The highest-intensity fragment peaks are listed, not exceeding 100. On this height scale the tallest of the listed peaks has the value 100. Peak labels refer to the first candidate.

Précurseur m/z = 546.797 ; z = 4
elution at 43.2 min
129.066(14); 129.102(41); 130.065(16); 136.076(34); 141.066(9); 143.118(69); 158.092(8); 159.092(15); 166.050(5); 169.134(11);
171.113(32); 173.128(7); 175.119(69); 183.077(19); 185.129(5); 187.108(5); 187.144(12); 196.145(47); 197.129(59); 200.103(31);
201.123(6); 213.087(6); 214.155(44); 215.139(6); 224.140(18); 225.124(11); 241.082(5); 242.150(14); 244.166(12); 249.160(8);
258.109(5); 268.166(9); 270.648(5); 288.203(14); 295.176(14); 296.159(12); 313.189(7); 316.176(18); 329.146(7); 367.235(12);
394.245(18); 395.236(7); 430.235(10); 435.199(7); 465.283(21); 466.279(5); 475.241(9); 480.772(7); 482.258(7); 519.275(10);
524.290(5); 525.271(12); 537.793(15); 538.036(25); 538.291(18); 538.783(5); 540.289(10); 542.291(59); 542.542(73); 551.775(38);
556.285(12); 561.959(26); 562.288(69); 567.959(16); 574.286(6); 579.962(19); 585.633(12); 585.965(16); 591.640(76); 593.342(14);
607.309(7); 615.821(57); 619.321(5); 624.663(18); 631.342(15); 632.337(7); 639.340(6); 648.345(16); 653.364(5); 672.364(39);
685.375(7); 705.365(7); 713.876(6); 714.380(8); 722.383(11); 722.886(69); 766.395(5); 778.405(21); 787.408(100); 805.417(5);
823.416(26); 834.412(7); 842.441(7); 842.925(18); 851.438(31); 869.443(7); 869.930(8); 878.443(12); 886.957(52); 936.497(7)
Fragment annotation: 136.076 = Imm-Y, 143.118 = int(AV-CO), 158.092 = y1-NH3+, 171.113 = int(AV), 175.119 = y1+, 185.129 = int(LA), 187.144 = int(TL-CO), 197.129 = int(TL-H2O), 200.103 = int(AQ), 214.155 = a2+, 215.139 = int(TL), 224.140 = b2-H2O+, 225.124 = b2-NH3+, 242.150 = b2+, 258.109 = int(QQ[Deamidated]), 295.176 = b3-H2O+, 296.159 = b3-NH3+, 313.189 = b3+, 316.176 = y4++, 329.146 = int(AQQ[Deamidated]), 394.245 = b4-H2O+, 430.235 = y6++, 435.199 = int(DRY), 465.283 = b5-H2O+, 475.241 = y3+, 482.258 = y11+++, 525.271 = y12+++, 542.291 = p-H2O++++, 542.542 = p-NH3++++, 551.775 = y8++, 567.959 = y13+++, 591.640 = y14+++, 593.342 = b6-H2O+, 607.309 = y9-NH3++, 615.821 = y9++, 624.663 = y15+++, 631.342 = y4+, 648.345 = y16+++, 672.364 = y10++, 713.876 = y11-H2O++, 714.380 = y11-NH3++, 722.383 = b7-H2O+, 722.886 = y11++, 778.405 = y12-H2O++, 787.408 = y12++, 842.925 = y13-NH3++, 851.438 = y13++, 878.443 = y14-NH3++, 886.957 = y14++, 936.497 = y15++
Proposed sequence: QLAVAQQ[Deamidated]TLKNELDRYHR [0.98]
Chemical formula: C94H154N30O30; Intensity explained: 68%; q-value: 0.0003; Protein: Filensin (BFSP1, Q12934); Residues: 294-311; Stretches of unproven order: Q1-L2, N11-E12, L13-D14, Y16-H17

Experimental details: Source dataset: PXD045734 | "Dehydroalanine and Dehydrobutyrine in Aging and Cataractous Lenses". Sampled organism(s): Homo sapiens. Sample details: material: lens fiber cells; extract: urea-insoluble fraction; lens region: inner nucleus. Protease: trypsin. Run on Q Exactive, fragmented with HCD.